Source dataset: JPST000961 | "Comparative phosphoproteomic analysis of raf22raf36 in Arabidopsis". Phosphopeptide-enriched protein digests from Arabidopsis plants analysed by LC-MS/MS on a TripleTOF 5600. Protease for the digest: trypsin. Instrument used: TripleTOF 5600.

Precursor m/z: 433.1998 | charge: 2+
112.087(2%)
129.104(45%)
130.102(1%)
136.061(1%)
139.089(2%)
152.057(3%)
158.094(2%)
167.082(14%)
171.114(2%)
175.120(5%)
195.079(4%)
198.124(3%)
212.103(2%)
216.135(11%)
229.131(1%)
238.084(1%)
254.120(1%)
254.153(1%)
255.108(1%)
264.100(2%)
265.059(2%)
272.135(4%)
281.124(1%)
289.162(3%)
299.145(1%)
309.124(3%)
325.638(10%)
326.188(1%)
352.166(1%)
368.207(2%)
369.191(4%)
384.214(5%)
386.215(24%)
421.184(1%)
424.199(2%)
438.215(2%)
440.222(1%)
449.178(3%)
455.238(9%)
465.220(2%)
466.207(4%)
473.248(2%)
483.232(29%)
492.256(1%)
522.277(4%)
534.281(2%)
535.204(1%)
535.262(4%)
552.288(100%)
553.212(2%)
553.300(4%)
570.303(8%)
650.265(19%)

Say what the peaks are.
175.120 [y1 +R]; 289.162 [y2 +N]; 386.215 [y3 +P]; 553.212 [y4 +S(ph)]; 650.265 [y5 +P]; 325.638 [y5++]; 216.135 [b2 +SK]; 158.094 [y1-NH3]; 272.135 [y2-NH3]; 368.207 [y3-H2O]; 369.191 [y3-NH3]; 455.238 [y4-H3PO4]; 535.204 [y4-H2O]; 552.288 [y5-H3PO4]; 198.124 [b2-H2O]; 384.214 [p-H3PO4++]; 424.199 [p-H2O++]; 212.103 [int. PN]; 265.059 [int. PS(ph)]; 112.087 [immonium R-NH3]

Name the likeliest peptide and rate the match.
1. SKPS(ph)PNR: near certain, 99%

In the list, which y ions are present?
y1, y2, y3, y4 and y5.